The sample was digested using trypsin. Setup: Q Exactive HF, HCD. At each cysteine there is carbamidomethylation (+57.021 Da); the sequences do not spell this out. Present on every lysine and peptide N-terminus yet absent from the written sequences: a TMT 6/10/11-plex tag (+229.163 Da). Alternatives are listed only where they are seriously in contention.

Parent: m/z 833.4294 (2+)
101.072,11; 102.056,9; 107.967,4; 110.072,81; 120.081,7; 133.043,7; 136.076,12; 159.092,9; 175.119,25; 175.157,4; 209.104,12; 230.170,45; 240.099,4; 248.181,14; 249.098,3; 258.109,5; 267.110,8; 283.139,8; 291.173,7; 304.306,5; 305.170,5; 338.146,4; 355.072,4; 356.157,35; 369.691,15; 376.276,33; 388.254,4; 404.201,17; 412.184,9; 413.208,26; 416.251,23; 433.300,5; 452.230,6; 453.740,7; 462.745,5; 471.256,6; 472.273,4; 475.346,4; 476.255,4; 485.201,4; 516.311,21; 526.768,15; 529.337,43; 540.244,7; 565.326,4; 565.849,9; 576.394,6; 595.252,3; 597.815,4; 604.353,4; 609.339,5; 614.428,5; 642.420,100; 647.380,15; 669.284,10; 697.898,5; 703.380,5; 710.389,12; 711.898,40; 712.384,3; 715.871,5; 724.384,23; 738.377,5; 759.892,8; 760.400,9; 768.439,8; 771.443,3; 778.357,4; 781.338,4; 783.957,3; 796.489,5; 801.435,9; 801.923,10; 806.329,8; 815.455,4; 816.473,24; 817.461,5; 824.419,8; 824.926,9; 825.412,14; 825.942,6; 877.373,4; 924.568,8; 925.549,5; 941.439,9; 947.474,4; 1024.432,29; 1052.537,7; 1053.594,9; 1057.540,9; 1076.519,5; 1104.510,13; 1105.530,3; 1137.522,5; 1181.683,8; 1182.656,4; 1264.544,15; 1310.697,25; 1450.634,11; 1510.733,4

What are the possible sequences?
WLIPGQEQEHAE
Match probability: 0.99
Not ruled out: none close

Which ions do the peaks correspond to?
{"y3": 356.157, "y4": 485.201, "y9": 1024.432, "y10": 1137.522, "b1": 416.251, "b2": 529.337, "b3": 642.420, "b5": 796.489, "b7": 1053.594, "b9": 1310.697, "b10++": 724.384, "b11++": 759.892, "y3-H2O": 338.146, "y5-H2O": 595.252, "b10-NH3++": 715.871, "a1": 388.254, "a3": 614.428, "parent-H2O++": 824.419, "parent-NH3++": 824.926, "internal PGQ": 283.139, "internal PGQE": 412.184, "internal PGQEQ": 540.244, "internal PGQEQE": 669.284, "immonium Q": 101.072, "immonium E": 102.056, "immonium H": 110.072, "immonium W": 159.092, "cleaved tag": 230.170, "b11++ isotope": 760.400}

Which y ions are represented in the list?
y3, y4, y9 and y10.

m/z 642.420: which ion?
m/z 642.420, ion b3, the first 3 residues (WLI), charge 1+.